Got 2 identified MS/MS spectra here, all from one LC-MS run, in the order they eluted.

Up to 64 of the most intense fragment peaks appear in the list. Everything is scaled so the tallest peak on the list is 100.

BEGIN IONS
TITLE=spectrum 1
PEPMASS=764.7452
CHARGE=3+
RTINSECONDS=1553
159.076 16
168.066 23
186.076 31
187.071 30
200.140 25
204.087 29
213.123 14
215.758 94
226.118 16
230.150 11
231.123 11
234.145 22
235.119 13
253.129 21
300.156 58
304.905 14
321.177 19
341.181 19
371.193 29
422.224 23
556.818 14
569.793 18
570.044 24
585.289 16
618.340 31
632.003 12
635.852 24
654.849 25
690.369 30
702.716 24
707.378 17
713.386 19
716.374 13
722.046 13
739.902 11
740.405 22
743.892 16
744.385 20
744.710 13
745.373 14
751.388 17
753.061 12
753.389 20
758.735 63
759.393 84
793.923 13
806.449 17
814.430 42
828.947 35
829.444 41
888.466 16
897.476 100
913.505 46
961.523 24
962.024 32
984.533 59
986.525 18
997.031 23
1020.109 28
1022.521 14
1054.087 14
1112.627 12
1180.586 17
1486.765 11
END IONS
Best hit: GELAKHAVSEGTKAVTKYTSSK 99%
Fragment ions:
y2	234.145
y3	321.177
y4	422.224
y5	585.289
y6	713.386
y7	814.430
y8	913.505
y9	984.533
y10	1112.627
y10 2+	556.818
y12 2+	635.852
y14	1486.765
y14 2+	743.892
y16 2+	828.947
y17 2+	897.476
y18 2+	961.523
y19 2+	997.031
b2	187.071
b3	300.156
b4	371.193
b7	707.378
b8	806.449
b10	1022.521
b12	1180.586
b13 2+	654.849
b14 2+	690.369
b15 2+	739.902
b19 2+	986.525
y17-H2O 2+	888.466
b6-H2O	618.340
a2	159.076
precursor-H2O 3+	758.735
internal-AK	200.140
internal-TK	230.150
y16 2+ isotope	829.444
y18 2+ isotope	962.024

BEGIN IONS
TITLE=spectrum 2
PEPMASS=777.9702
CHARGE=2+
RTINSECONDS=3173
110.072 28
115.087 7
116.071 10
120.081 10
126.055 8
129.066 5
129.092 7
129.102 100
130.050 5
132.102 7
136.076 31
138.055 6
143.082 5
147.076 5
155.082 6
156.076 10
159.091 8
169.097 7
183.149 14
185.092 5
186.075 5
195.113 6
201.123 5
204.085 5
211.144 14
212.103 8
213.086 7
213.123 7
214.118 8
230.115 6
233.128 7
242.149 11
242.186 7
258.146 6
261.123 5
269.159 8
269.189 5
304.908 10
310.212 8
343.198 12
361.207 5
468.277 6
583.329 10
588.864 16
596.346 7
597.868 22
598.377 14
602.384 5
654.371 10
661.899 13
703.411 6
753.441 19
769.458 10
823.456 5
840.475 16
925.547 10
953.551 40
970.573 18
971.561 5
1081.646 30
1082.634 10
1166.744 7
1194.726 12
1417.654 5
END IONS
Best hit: RANIQAVSLKIQTL 98%
Fragment ions:
y1	132.102
y3	361.207
y5	602.384
b5	583.329
b6	654.371
b7	753.441
b8	840.475
b9	953.551
b10	1081.646
b11	1194.726
b11 2+	597.868
b12 2+	661.899
y3-H2O	343.198
y11-H2O 2+	598.377
b9-H2O 2+	468.277
b11-H2O 2+	588.864
b13-H2O 2+	703.411
precursor-NH3 2+	769.458
internal-AVS	258.146

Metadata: Derived from Hermetia illucens. No protease was used to prepare these peptides. Note that the data were acquired on Q Exactive HF-X with HCD fragmentation.